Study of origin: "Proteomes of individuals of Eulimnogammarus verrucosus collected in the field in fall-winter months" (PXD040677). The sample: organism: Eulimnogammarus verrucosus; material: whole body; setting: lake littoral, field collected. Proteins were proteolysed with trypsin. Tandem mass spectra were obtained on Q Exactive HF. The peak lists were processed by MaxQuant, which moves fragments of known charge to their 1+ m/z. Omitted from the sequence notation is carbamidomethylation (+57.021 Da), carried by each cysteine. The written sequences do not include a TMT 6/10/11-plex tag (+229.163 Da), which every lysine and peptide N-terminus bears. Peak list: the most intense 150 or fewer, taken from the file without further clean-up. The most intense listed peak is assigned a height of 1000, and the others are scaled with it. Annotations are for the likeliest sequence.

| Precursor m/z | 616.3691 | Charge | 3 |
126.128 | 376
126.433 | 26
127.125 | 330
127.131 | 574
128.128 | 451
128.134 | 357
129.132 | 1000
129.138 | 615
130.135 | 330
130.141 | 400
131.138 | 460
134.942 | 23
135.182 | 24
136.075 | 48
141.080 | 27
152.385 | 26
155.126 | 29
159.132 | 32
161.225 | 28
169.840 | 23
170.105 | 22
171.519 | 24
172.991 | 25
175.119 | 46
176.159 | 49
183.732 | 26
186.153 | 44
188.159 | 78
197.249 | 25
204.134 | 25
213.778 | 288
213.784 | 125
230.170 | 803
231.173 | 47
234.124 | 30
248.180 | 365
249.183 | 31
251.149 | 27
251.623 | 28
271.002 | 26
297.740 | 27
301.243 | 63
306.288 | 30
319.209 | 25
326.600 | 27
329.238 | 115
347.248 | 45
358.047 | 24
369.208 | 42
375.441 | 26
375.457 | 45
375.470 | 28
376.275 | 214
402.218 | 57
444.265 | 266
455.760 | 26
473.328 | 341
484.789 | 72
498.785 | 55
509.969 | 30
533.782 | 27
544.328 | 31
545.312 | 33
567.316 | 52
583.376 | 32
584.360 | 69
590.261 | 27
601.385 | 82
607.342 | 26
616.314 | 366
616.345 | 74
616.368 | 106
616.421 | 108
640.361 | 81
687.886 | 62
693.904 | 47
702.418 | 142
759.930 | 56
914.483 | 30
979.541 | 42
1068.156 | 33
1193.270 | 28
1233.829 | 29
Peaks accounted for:
reporter ion: 126.13
reporter ion: 127.13
reporter ion: 127.13
reporter ion: 128.13
reporter ion: 128.13
reporter ion: 129.13
reporter ion: 129.14
reporter ion: 130.14
reporter ion: 130.14
reporter ion: 131.14
whole tag: 230.17
whole tag iso1: 231.17
a_1: 301.24
b_1: 329.24
b_5-NH3++: 369.21
y_1: 376.28
b_2: 444.27
y_2: 473.33
b_7++: 498.79
b_8++: 567.32
y_3-H2O: 583.38
y_3-NH3: 584.36
y_3: 601.39
parent+++: 616.37
b_4-NH3: 640.36
b_10++: 687.89
y_10-NH3++: 693.90
y_10++: 702.42
y_11++: 759.93
b_7-NH3: 979.54
Best match: VN(deam)GRPLEHIQPK
Probability: 99%
Monoisotopic mass: 1846.0831 Da
Error: +1.3 ppm
Intensity explained: 73%
Backbone bonds with an ion: 7 of 11
Measured neutral mass: 1846.085 Da
Order not shown by the fragments: G3-E7